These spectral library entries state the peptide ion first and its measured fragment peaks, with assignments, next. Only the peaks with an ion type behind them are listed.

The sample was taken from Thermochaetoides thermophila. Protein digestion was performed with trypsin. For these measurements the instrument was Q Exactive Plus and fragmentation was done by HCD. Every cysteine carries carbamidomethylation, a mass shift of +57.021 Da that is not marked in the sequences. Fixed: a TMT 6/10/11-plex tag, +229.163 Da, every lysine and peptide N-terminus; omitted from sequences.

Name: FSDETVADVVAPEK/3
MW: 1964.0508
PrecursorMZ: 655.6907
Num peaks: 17
120.0804 6 imm F
230.1696 13 intact tag
286.1387 8 int. VAD
301.6880 25 y3++
376.2746 26 y1
505.3171 16 y2
579.2964 6 b3
602.3697 100 y3
673.4069 42 y4
708.3395 13 b4
772.4763 16 y5
791.3761 25 b5-H2O
809.3865 47 b5
908.4547 13 b6
979.4904 8 b7
1094.5177 71 b8
1193.5861 12 b9
ID confidence: very strong

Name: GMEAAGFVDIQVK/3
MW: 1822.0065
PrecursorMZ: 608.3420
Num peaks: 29
120.0805 47 imm F
177.1019 4 int. GF-CO
201.1229 9 int. DI-CO
205.0967 4 int. GF
215.1021 4 int. VD
229.1176 3 int. DI
230.1696 10 intact tag
242.1494 5 int. IQ
362.1702 5 int. FVD
376.2746 67 y1
419.1917 3 int. GFVD
475.3430 60 y2
547.2736 10 b3
585.3921 4 y3-H2O
586.3748 16 y3-NH3
603.4017 58 y3
618.3109 23 b4
661.3511 3 a5
689.3478 24 b5
716.4863 13 y4
746.3693 100 b6
814.4896 5 y5-NH3
831.5128 28 y5
865.4421 15 a7
893.4373 56 b7
930.5812 4 y6
992.5062 10 b8
1107.5321 56 b9
1220.6174 4 b10
ID confidence: very strong

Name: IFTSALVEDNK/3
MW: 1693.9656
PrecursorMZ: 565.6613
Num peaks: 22
201.1229 5 int. VE-CO
229.1177 4 int. VE
230.1696 21 intact tag
343.2532 6 b1
376.2745 29 y1
473.2919 4 y2-NH3
490.3181 39 b2
588.3165 4 y3-NH3
591.3693 6 b3
605.3444 43 y3
660.3910 22 b4-H2O
678.4011 29 b4
716.3766 13 y4-H2O
717.3667 8 y4-NH3
721.4439 9 a5
731.4285 12 b5-H2O
734.3871 59 y4
749.4379 100 b5
833.4553 16 y5
834.5303 5 a6
862.5220 68 b6
961.5907 6 b7
ID confidence: very strong

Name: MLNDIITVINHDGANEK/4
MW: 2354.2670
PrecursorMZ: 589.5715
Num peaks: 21
173.1281 7 int. TV-CO
201.1227 7 int. TV
230.1697 16 intact tag
361.2093 7 b1
376.2744 23 y1
474.2939 6 b2
500.2552 14 y7++
557.2761 15 y8++
605.3068 8 y9-NH3++
613.8178 15 y9++
619.3604 9 y3
663.3541 11 y10++
703.3632 100 b4
713.8766 29 y11++
747.4187 20 y5
770.4213 15 y12++
788.4474 9 a5
816.4471 38 b5
862.4455 21 y6
999.5034 9 y7
1113.5514 6 y8
ID confidence: very strong